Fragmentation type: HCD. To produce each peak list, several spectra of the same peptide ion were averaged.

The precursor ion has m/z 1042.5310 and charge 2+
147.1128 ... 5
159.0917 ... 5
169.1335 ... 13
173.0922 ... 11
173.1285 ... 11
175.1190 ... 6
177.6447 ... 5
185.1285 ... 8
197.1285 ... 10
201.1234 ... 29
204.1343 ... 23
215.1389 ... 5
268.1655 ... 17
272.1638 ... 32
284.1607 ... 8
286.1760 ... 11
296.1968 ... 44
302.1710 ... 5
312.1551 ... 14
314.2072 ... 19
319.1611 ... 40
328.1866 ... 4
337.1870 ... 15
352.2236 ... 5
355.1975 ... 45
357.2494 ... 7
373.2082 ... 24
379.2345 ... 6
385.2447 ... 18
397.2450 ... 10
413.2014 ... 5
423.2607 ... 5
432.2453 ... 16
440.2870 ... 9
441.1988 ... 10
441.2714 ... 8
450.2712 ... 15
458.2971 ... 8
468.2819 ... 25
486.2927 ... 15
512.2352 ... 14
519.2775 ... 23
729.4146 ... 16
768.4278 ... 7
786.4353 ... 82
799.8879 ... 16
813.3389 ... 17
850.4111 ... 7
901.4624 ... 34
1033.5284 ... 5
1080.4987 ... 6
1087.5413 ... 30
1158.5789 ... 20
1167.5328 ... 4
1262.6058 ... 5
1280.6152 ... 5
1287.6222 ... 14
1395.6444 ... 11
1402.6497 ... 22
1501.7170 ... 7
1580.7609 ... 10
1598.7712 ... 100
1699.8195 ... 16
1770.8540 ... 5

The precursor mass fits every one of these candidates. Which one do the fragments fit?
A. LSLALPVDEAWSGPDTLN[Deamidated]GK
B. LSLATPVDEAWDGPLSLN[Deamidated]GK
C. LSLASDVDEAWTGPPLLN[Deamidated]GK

The answer is B.

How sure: confident, 99%
Peaks accounted for:
y15: 1598.7712
y8: 786.4353
int. GPLS: 355.1975
b3-H2O: 296.1968
y3: 319.1611
y9: 901.4624
int. SLA: 272.1638
y10: 1087.5413
b2: 201.1234
b5-H2O: 468.2819
int. SLAT: 373.2082
y5: 519.2775
y2: 204.1343
y13: 1402.6497
y11: 1158.5789
b3: 314.2072
b4: 385.2447
int. GPL: 268.1655
y7: 729.4146
y15++: 799.8879
y4: 432.2453
y16: 1699.8195
b5: 486.2927
y12: 1287.6222
int. PVD: 312.1551
int. PVDEA: 512.2352
int. PV-CO: 169.1335
int. AT: 173.0922
a2: 173.1285
int. LAT: 286.1760
int. PVDE: 441.1988
int. PV: 197.1285
y15-H2O: 1580.7609
int. LA: 185.1285
a5: 458.2971
a4: 357.2494
y14: 1501.7170
y16++: 850.4111
y8-H2O: 768.4278
b12-H2O: 1280.6152
y17: 1770.8540
W immonium: 159.0917
int. TPVD: 413.2014
y1: 147.1128
p-H2O++: 1033.5284